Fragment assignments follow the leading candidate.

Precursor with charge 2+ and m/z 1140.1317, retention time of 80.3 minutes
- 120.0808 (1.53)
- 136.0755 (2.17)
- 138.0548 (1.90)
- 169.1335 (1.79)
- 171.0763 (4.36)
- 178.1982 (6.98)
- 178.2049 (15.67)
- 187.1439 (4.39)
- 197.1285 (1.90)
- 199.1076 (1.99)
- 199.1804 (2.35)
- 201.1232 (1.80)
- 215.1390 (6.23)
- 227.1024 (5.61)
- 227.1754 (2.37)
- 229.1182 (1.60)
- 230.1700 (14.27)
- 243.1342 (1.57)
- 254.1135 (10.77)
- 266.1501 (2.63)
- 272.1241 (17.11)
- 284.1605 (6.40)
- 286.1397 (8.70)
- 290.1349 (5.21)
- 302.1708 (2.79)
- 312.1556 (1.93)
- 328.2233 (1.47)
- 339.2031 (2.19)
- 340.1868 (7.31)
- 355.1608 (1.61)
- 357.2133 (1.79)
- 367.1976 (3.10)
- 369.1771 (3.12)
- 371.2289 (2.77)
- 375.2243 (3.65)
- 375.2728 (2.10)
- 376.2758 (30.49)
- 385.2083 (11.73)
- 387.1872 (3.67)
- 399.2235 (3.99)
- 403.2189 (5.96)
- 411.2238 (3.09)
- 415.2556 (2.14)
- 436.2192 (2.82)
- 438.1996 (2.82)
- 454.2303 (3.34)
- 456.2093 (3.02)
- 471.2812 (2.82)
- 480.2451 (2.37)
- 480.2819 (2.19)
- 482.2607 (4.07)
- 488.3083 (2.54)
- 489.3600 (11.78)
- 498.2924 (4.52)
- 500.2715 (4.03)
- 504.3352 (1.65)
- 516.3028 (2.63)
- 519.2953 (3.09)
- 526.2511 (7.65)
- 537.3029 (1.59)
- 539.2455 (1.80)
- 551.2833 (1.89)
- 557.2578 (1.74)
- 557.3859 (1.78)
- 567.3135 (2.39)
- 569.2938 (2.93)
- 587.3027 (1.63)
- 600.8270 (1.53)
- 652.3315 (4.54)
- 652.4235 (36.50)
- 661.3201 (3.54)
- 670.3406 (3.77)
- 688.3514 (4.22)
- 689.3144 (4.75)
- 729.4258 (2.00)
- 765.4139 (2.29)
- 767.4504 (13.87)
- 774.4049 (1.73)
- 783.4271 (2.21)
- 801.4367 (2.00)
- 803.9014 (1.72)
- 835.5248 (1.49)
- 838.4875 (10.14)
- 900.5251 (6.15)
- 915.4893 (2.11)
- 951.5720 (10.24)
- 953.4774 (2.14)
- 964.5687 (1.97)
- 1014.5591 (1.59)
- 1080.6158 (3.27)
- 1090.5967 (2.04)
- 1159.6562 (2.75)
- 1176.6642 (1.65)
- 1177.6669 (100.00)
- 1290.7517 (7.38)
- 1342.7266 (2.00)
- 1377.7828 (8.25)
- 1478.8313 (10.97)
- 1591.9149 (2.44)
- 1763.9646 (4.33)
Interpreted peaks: 376.28 -> y1 | 489.36 -> y2 | 652.42 -> y3 | 767.45 -> y4 | 838.49 -> y5 | 951.57 -> y6 | 1080.62 -> y7 | 1177.67 -> y8 | 1290.75 -> y9 | 1377.78 -> y10 | 1478.83 -> y11 | 1591.91 -> y12 | 1763.96 -> y14 | 290.13 -> b3 | 403.22 -> b4 | 516.30 -> b5 | 688.35 -> b7 | 801.44 -> b8 | 1159.66 -> y8-18 | 171.08 -> b2-18 | 272.12 -> b3-18 | 385.21 -> b4-18 | 498.29 -> b5-18 | 670.34 -> b7-18 | 783.43 -> b8-18 | 375.22 -> a4 | 488.31 -> a5 | 187.14 -> internal TI-28 | 197.13 -> internal TI-18 | 199.11 -> internal PE-28 | 199.18 -> internal IL-28 | 201.12 -> internal SI | 215.14 -> internal TI | 227.10 -> internal PE | 227.18 -> internal IL | 229.12 -> internal DI | 243.13 -> internal EL | 284.16 -> internal STI-18 | 286.14 -> internal LGD | 302.17 -> internal STI | 328.22 -> internal TIL | 340.19 -> internal IPE | 387.19 -> internal GDIT | 399.22 -> internal ILGD | 411.22 -> internal PELA | 415.26 -> internal STIL | 526.25 -> internal PELAD | 689.31 -> internal PELADY | 136.08 -> Y immonium | 230.17 -> tag ion
Putative IDs:
#1 TSTILGDITSIPELADYIK(+229.16) [almost certain, 99%]
Calculated monoisotopic mass: 2278.2511 Da; Matched intensity: 74%; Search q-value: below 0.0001; Taxon: Mus musculus; Precursor neutral mass: 2278.249 Da; Residues whose order the peaks leave open: T1-T3, G6-D7

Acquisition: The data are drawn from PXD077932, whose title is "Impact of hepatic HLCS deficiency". Sample origin: Mus musculus. The sample: run type: fraction series; material: liver; genotype: Hlcs floxed; time: 24 h fasted; tmt mix: eGFP-injected control and iCre-injected Hlcs liver knockout; fraction: 3. Digest: trypsin. Measured on Orbitrap Fusion Lumos (HCD).